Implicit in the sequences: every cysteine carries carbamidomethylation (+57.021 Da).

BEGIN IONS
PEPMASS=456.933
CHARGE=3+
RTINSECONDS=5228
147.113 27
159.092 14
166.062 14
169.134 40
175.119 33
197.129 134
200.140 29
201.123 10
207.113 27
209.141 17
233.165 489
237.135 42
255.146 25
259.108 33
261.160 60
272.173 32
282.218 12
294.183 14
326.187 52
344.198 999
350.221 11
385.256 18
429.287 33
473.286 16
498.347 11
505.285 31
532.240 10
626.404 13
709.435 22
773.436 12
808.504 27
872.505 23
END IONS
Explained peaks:
mz,ion
175.119,y(1)
272.173,y(2)
385.256,y(3)
498.347,y(4)
626.404,y(5)
773.436,y(6)
872.505,y(7)
505.285,y(8)^2
261.160,b(2)
255.146,y(2)-17
709.435,y(6)-64
808.504,y(7)-64
473.286,y(8)-64^2
233.165,a(2)
350.221,int(LVH)
Hits:
1. FLVHVM[Oxidation]QLLPR (confidence 99%)
PTMs: oxidation on M6; Calculated mass: 1367.7748 Da; Explained intensity: 35%; Bond coverage: 9 of 10; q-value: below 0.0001

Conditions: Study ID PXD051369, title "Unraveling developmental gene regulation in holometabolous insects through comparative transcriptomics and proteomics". In terms of species, the sample is from Bombyx mori. Cleaved with trypsin. Note that the data were acquired on Orbitrap Exploris 480 with HCD fragmentation.